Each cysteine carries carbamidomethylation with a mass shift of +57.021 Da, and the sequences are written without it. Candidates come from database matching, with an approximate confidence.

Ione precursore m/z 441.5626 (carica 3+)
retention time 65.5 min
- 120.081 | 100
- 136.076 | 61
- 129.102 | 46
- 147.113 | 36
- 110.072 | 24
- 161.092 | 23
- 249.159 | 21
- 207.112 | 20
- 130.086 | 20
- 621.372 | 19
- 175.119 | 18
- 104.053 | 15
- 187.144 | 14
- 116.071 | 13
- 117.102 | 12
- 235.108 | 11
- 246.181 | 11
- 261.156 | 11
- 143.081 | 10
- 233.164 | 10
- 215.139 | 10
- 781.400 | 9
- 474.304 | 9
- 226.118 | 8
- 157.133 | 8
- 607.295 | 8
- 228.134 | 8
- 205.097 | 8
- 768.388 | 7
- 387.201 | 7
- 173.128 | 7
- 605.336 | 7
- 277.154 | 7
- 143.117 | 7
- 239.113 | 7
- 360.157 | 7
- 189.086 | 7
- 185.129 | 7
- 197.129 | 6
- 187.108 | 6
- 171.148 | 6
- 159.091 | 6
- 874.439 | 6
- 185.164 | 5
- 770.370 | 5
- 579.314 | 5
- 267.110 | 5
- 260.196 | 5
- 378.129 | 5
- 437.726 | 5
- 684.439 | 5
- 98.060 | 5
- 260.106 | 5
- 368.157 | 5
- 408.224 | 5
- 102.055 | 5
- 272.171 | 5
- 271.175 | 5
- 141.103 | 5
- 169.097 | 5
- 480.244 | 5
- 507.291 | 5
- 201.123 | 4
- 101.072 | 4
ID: TSFLTHEVFNK
Estimated confidence: 0.99
Modified residues: none | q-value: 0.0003 | Precursor neutral mass: 1321.666 Da | Order not shown by the fragments: T1-S2, F3-L4, H6-E7
Peaks accounted for: y1 +K = 147.113, y2 +N = 261.156, y3 +F = 408.224, y4 +V = 507.291, y6++ +HE = 387.201, y7 +T = 874.439, y7++ = 437.726, b2 +TS = 189.086, y1-H2O = 129.102, y1-NH3 = 130.086, a2 = 161.092, int. THE = 368.157, imm. E = 102.055, imm. H = 110.072, imm. F = 120.081

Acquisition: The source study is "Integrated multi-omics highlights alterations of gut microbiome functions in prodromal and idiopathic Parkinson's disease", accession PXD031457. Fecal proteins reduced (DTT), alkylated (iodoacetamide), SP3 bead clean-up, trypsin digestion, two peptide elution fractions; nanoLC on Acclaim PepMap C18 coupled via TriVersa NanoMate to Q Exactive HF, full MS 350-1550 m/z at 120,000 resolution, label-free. The sample: organism: human gut metagenome; material: feces. Peptides were generated by digestion with trypsin. Measurements were performed with Q Exactive HF as the instrument.